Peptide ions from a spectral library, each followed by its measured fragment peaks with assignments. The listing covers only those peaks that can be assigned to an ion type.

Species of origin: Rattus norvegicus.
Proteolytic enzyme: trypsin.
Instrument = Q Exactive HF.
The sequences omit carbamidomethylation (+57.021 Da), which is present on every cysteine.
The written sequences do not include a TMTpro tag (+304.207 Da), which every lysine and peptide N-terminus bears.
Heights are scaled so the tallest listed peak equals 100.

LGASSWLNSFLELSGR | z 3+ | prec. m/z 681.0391
120.081 30 imm(F)
159.092 100 imm(W)
175.119 9 y1
201.123 8 LS internal
232.140 7 y2
243.134 9 LE internal
274.120 6 SW internal
305.214 9 cleaved tag
319.172 10 y3
418.298 16 b1
432.256 19 y4
475.320 10 b2
546.356 23 b3
561.299 27 y5
615.378 9 b4-H2O
633.389 28 b4
674.383 41 y6
692.426 10 a5
702.411 47 b5-H2O
720.421 75 b5
821.452 31 y7
878.505 23 a6
888.488 20 b6-H2O
906.500 36 b6
908.484 38 y8
1004.516 8 y9-H2O
1005.501 22 y9-NH3
1019.584 11 b7
1022.526 76 y9
1118.589 11 y10-NH3
1135.610 20 y10
1202.654 11 b9-H2O
1220.659 6 b9
Assignment confidence: confident

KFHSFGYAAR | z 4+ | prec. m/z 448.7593
110.071 100 imm(H)
120.081 31 imm(F)
136.076 12 imm(Y)
158.092 8 y1-NH3
175.119 21 y1
193.097 4 GY-CO internal
207.113 16 SF-CO internal
221.092 3 GY internal
229.129 6 y2-NH3
235.107 3 SF internal
246.156 4 y2
292.129 8 SFG internal
300.167 5 y3-NH3
305.214 9 cleaved tag
317.193 11 y3
480.256 11 y4
520.250 3 y5-NH3
537.278 64 y5
684.346 40 y6
709.521 6 a1
737.516 36 b1
753.367 7 y7-H2O
771.378 43 y7
856.589 30 a2
884.584 87 b2
890.426 7 y8-H2O
908.436 8 y8
993.648 45 a3
1021.643 26 b3
1037.492 5 y9-H2O
1055.505 9 y9
1080.680 9 a4
1090.664 16 b4-H2O
1108.675 15 b4
1312.765 7 b6
Assignment confidence: confident

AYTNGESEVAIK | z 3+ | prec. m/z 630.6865
136.076 51 imm(Y)
305.214 100 cleaved tag
348.257 15 a1
376.251 34 b1
539.315 59 b2
564.404 90 y2
635.441 92 y3
640.362 47 b3
734.509 22 y4
754.405 43 b4
811.427 81 b5
940.469 55 b6
1009.487 25 b7-H2O
1027.501 14 b7
1156.543 41 b8
Assignment confidence: confident

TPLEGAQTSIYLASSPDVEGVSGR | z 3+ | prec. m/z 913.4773
136.076 13 imm(Y)
175.119 5 y1
200.103 4 AQ internal
212.103 6 QT-H2O internal
213.087 5 PD internal
230.113 3 QT internal
249.160 6 IY-CO internal
257.124 6 GAQ internal
277.155 8 IY internal
319.173 8 y3
386.167 3 EGAQ internal
406.262 28 b1
475.262 17 y5
588.404 3 a3
604.305 7 y6
616.399 32 b3
703.374 35 y7
745.442 52 b4
784.452 4 b5-H2O
802.463 81 b5
818.401 5 y8
845.507 4 a6
855.489 5 b6-H2O
873.500 100 b6
898.426 3 y9-NH3
915.453 63 y9
1001.559 27 b7
1002.484 29 y10
1053.494 4 y21-NH3++
1071.504 4 y11-H2O
1084.595 26 b8-H2O
1089.517 55 y11
1102.606 29 b8
1160.553 50 y12
1171.628 45 b9-H2O
1189.639 9 b9
1284.712 17 b10-H2O
1302.723 5 b10
Assignment confidence: confident

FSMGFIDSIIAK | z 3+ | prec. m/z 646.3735
120.081 46 imm(F)
173.128 2 SI-CO internal
177.102 3 GF-CO internal
201.123 2 SI internal
203.066 2 DS internal
205.097 1 GF internal
229.118 5 ID internal
233.165 2 FI-CO internal
261.160 1 FI internal
298.140 9 IDS-H2O internal
305.214 5 cleaved tag
316.150 3 IDS internal
376.187 2 FID internal
433.207 1 GFID internal
451.320 41 y1
452.282 7 b1
521.305 1 b2-H2O
522.357 60 y2
539.315 9 b2
635.441 52 y3
642.360 2 a3
652.344 3 b3-H2O
670.355 13 b3
709.366 2 b4-H2O
727.376 75 b4
748.525 4 y4
835.556 3 y5
846.449 17 a5
856.434 2 b5-H2O
874.444 100 b5
950.584 3 y6
959.535 2 a6
987.529 14 b6
1102.556 12 b7
1161.592 2 a8
1171.577 37 b8-H2O
1189.588 17 b8
1284.662 2 b9-H2O
1302.672 2 b9
Assignment confidence: confident